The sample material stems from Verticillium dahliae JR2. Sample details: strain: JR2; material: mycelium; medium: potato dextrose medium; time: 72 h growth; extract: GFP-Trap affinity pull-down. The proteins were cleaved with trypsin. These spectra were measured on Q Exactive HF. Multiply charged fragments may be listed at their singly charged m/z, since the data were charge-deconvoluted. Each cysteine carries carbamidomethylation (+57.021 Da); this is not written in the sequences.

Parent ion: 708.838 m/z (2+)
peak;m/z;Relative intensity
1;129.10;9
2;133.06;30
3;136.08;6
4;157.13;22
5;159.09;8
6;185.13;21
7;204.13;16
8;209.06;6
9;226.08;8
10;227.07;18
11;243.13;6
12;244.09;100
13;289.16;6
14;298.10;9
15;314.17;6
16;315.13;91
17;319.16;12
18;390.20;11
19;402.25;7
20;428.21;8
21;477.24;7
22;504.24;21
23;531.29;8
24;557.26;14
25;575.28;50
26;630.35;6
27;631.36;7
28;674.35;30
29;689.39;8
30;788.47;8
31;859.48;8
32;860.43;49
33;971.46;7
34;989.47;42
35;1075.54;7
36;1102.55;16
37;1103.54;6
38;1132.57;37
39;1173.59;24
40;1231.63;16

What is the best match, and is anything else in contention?
DQALEWVANADGK
ID confidence: strong, 90%

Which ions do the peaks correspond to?
ion	m/z
y2	204.13
y3	319.16
y4	390.20
y5	504.24
y6	575.28
y7	674.35
y8	860.43
y9	989.47
y10	1102.55
y11	1173.59
b2	244.09
b3	315.13
b4	428.21
b5	557.26
y1-H2O	129.10
y9-H2O	971.46
b2-H2O	226.08
b2-NH3	227.07
b3-NH3	298.10
int AL-CO	157.13
int AL	185.13
int LE	243.13
int ALE	314.17
immonium W	159.09

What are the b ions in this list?
b2, b3, b4 and b5.

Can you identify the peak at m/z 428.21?
The signal at m/z 428.21 is annotated b4: the first 4 residues (DQAL), charge 1+.